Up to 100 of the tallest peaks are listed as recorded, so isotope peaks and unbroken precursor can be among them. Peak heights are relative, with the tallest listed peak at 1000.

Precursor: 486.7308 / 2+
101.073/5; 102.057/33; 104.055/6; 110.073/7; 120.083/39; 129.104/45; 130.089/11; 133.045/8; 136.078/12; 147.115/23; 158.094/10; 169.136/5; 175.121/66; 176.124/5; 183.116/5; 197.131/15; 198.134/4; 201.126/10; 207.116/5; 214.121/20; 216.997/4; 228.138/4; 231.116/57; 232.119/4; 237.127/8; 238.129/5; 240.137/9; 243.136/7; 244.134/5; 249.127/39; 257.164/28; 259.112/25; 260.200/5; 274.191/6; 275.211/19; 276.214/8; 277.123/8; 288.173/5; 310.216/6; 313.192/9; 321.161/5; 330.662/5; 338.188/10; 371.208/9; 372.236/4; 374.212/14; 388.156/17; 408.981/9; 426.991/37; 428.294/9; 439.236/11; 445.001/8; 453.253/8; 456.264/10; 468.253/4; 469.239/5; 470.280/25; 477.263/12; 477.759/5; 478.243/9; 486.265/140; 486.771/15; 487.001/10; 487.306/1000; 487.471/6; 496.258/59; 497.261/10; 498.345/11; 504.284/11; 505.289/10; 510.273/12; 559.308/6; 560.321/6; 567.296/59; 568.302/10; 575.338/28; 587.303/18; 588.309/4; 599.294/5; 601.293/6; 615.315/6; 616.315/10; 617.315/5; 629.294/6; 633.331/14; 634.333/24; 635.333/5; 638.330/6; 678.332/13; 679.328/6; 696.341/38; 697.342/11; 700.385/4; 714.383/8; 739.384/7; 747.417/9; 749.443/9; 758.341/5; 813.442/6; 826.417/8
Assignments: 175.12 -> y1 +R; 338.19 -> y2 +Y; 439.24 -> y3 +T; 496.26 -> y4 +G; 567.30 -> y5 +A; 696.34 -> y6 +E; 277.12 -> b2 +EF; 158.09 -> y1-17; 321.16 -> y2-17; 478.24 -> y4-18; 678.33 -> y6-18; 259.11 -> b2-18; 388.16 -> b3-18; 102.06 -> a1; 249.13 -> a2; 120.08 -> imm(F); 136.08 -> imm(Y); 176.12 -> y1 M+1; 497.26 -> y4 M+1; 568.30 -> y5 M+1; 697.34 -> y6 M+1
Peptide: EFEAGTYR (confidence 0.99)
Modifications: none; Monoisotopic mass: 971.4349 Da; Explained intensity: 20%; Backbone bonds with an ion: 6 of 7; Species: Carnobacterium maltaromaticum; Precursor neutral mass: 971.447 Da
Further peaks fit a co-eluting peptide: RIEGMLEEDTHK (3+), giving 147.12 -> y1; 456.26 -> b4; 587.30 -> b5; 629.29 -> y5; 758.34 -> y6

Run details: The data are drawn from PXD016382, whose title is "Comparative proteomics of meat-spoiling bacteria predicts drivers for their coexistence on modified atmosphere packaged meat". Sample details: material: bacterial cells; medium: meat simulation medium; time: exponential growth phase. Enzyme: trypsin. Peptides were fragmented with HCD and the spectra were recorded on Q Exactive HF-X.